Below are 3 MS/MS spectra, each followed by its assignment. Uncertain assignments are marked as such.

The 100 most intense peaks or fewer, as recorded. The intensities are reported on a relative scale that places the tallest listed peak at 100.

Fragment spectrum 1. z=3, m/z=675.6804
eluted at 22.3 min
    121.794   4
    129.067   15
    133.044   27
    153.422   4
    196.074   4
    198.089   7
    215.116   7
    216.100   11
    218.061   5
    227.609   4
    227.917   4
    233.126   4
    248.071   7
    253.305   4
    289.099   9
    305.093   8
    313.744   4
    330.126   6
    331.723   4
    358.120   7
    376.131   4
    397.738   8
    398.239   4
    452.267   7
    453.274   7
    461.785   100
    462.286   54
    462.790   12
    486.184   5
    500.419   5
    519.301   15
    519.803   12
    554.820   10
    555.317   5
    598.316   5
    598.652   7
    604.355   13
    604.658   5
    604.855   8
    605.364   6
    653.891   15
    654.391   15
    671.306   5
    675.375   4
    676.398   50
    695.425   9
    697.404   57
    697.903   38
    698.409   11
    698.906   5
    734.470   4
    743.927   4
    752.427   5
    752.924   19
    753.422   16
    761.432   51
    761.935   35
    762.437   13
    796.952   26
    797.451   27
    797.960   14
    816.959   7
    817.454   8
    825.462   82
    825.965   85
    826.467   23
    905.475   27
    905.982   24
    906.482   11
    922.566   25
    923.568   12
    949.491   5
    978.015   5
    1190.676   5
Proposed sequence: AGSC(cam)GAQSVVAN(deam)ARPRPTPK
How sure: very high
Identified fragments:
mz,ion
695.425,y6
922.566,y8
461.785,y8++
519.301,y9++
554.820,y10++
604.355,y11++
653.891,y12++
697.404,y13++
761.432,y14++
796.952,y15++
825.462,y16++
905.475,y17++
129.067,b2
216.100,b3
376.131,b4
1190.676,y11-NH3
752.427,y14-H2O++
752.924,y14-NH3++
198.089,b3-H2O
358.120,b4-H2O
486.184,b6-H2O
218.061,int. C(cam)G
248.071,int. SC(cam)
289.099,int. C(cam)GA
305.093,int. GSC(cam)
452.267,int. PRPT
133.044,Imm-C(cam)
462.286,y8++ 13C
462.790,y8++ 13C2
519.803,y9++ 13C
555.317,y10++ 13C
604.855,y11++ 13C
654.391,y12++ 13C
697.903,y13++ 13C
698.409,y13++ 13C2
698.906,y13++ 13C3
753.422,y14-NH3++ 13C
761.935,y14++ 13C
762.437,y14++ 13C2
797.451,y15++ 13C
797.960,y15++ 13C2
825.965,y16++ 13C
826.467,y16++ 13C2
905.982,y17++ 13C
906.482,y17++ 13C2
923.568,y8 13C

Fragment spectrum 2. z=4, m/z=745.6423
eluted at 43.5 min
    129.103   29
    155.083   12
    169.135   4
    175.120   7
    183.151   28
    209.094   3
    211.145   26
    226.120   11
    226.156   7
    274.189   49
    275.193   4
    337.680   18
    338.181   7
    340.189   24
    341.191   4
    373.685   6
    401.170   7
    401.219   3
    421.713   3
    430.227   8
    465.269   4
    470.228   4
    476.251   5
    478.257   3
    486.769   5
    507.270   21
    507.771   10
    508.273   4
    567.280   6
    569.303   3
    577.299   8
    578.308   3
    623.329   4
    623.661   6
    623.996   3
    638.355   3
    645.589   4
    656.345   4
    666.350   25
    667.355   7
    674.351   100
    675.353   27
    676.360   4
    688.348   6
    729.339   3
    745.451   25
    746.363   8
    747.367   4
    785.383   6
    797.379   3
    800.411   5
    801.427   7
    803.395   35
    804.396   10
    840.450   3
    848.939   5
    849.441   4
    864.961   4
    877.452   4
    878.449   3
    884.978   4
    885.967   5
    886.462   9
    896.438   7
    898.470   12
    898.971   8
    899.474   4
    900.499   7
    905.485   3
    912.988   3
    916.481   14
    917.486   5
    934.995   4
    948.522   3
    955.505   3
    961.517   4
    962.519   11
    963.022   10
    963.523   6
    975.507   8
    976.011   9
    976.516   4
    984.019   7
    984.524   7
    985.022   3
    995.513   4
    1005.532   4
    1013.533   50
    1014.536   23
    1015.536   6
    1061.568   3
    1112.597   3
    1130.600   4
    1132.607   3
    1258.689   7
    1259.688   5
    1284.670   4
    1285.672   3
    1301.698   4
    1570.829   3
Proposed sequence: KPQPDHILVTEPK(carb)DEPVPLEPTSDVR
How sure: low
Identified fragments:
mz,ion
175.120,y1
274.189,y2
476.251,y4
577.299,y5
674.351,y6
337.680,y6++
803.395,y7
916.481,y8
1013.533,y9
507.270,y9++
1112.597,y10
226.156,b2
465.269,b8++
1258.689,b11
885.967,b15++
623.329,b16+++
984.019,b17++
656.345,b17+++
785.383,y7-H2O
898.470,y8-H2O
1130.600,y20-NH3++
877.452,b15-NH3++
975.507,b17-NH3++
183.151,int. PL-CO
211.145,int. PL
226.120,int. PQ
340.189,int. PLE
401.170,int. PTSD
688.348,int. PQPDHI
275.193,y2 13C
338.181,y6++ 13C
341.191,int. PLE 13C
507.771,y9++ 13C
508.273,y9++ 13C2
623.661,b16+++ 13C
623.996,b16+++ 13C2
675.353,y6 13C
676.360,y6 13C2
804.396,y7 13C
886.462,b15++ 13C
899.474,y8-H2O 13C
917.486,y8 13C
976.011,b17-NH3++ 13C
976.516,b17-NH3++ 13C2
984.524,b17++ 13C
985.022,b17++ 13C2
1014.536,y9 13C
1015.536,y9 13C2
1259.688,b11 13C

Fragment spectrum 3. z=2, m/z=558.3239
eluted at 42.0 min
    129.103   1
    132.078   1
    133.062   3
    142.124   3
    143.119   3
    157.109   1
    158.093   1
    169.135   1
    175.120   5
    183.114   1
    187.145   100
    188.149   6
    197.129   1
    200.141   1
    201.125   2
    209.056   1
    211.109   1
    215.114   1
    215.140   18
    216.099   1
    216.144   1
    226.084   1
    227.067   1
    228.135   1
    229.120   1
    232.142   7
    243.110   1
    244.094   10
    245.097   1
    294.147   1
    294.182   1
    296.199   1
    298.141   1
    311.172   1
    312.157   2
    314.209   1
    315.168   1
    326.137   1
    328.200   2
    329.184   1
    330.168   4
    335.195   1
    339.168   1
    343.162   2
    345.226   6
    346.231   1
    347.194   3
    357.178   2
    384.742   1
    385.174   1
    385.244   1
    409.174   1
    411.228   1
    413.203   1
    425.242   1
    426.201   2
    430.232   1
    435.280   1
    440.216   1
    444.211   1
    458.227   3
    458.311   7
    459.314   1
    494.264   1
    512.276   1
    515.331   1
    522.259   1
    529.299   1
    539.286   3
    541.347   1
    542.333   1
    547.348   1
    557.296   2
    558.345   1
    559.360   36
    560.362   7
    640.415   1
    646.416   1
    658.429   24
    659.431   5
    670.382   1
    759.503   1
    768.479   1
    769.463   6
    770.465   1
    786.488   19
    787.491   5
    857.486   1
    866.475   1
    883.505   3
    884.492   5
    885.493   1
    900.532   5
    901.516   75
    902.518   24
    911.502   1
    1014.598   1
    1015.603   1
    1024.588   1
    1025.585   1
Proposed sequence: TIN(deam)QVTLLGR
How sure: very high
Identified fragments:
mz,ion
175.120,y1
232.142,y2
345.226,y3
458.311,y4
658.429,y6
786.488,y7
901.516,y8
1014.598,y9
215.140,b2
330.168,b3
458.227,b4
157.109,y1-H2O
158.093,y1-NH3
215.114,y2-NH3
328.200,y3-NH3
541.347,y5-H2O
542.333,y5-NH3
640.415,y6-H2O
768.479,y7-H2O
769.463,y7-NH3
384.742,y7-H2O++
883.505,y8-H2O
884.492,y8-NH3
197.129,b2-H2O
312.157,b3-H2O
440.216,b4-H2O
539.286,b5-H2O
187.145,a2
430.232,a4
183.114,int. VT-H2O
200.141,int. QV-CO
201.125,int. VT
216.099,int. N(deam)Q-CO
228.135,int. QV
229.120,int. IN(deam)
244.094,int. N(deam)Q
296.199,int. VTL-H2O
311.172,int. QVT-H2O
314.209,int. VTL
329.184,int. QVT
343.162,int. N(deam)QV
357.178,int. IN(deam)Q
385.244,int. TLLG
444.211,int. N(deam)QVT
188.149,a2 13C
216.144,b2 13C
245.097,int. N(deam)Q 13C
346.231,y3 13C
459.314,y4 13C
659.431,y6 13C
770.465,y7-NH3 13C
787.491,y7 13C
885.493,y8-NH3 13C
902.518,y8 13C
1015.603,y9 13C

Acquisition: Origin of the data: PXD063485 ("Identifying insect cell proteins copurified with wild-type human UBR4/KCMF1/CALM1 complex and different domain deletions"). Organism: Trichoplusia ni. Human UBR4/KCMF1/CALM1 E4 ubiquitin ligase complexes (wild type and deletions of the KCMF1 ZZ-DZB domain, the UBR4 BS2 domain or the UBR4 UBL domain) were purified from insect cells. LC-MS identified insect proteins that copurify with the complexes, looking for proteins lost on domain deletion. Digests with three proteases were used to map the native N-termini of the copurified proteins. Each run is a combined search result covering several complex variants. Recorded for this sample: strain: High Five cells; material: purified recombinant human UBR4/KCMF1/CALM1 complex with copurified insect proteins; extract: HisTrap affinity and size-exclusion purification. Digestion enzyme: trypsin. Setup: Orbitrap Exploris 480, HCD.